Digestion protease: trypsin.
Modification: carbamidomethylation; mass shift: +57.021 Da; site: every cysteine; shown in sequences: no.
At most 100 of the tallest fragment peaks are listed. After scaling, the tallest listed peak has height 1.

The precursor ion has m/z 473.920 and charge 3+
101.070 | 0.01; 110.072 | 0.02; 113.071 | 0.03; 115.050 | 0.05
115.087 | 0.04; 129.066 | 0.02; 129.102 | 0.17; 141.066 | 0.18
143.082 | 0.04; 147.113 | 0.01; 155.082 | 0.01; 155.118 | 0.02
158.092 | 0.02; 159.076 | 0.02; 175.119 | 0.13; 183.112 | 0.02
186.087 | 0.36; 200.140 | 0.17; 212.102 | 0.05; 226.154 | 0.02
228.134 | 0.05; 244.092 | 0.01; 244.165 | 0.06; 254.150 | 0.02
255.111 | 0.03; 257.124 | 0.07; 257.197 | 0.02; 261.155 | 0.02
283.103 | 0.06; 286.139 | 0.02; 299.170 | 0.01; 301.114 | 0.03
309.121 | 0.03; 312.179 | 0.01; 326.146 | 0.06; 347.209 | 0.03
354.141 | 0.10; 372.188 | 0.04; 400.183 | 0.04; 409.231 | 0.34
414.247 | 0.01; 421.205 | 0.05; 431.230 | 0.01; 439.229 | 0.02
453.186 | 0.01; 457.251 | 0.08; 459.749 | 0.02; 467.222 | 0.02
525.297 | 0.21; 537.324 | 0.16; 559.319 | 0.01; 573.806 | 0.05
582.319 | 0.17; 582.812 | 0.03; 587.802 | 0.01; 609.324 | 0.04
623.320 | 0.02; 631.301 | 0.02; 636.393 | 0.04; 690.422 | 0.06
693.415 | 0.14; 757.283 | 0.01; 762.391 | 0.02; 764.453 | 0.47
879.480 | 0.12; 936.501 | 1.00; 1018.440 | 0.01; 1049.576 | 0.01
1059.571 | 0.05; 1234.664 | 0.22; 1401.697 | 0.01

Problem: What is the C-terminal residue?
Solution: Arginine, written R.

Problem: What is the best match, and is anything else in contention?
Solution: GGAANIGDAGVKPHR - 0.99

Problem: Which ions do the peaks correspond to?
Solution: 101.070 -> internal-GA-CO | 110.072 -> imm. H | 115.050 -> b2 | 115.087 -> internal-AA-CO | 129.066 -> internal-GA | 143.082 -> internal-AA | 158.092 -> a3 | 175.119 -> y1 | 186.087 -> b3 | 200.140 -> internal-NI-CO | 226.154 -> internal-KP | 228.134 -> internal-NI | 244.092 -> internal-GDA | 257.124 -> b4 | 286.139 -> internal-IGD | 299.170 -> internal-ANI | 301.114 -> internal-GDAG | 312.179 -> y2 | 347.209 -> y6(2+) | 354.141 -> b5-NH3 | 400.183 -> internal-NIGD | 409.231 -> y3 | 459.749 -> y9-H2O(2+) | 467.222 -> b6-NH3 | 525.297 -> y10(2+) | 537.324 -> y4 | 573.806 -> y11-NH3(2+) | 582.319 -> y11(2+) | 609.324 -> y12-NH3(2+) | 623.320 -> b14(2+) | 636.393 -> y5 | 693.415 -> y6 | 764.453 -> y7 | 879.480 -> y8 | 936.501 -> y9 | 1049.576 -> y10 | 1234.664 -> y12

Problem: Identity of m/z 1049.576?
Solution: Ion: y10. m/z: 1049.576. Corresponds to the last 10 residues (IGDAGVKPHR), charge 1+.

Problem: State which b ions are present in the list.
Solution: b2, b3, b4 and b14.

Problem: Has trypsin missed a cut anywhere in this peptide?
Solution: The peptide contains none.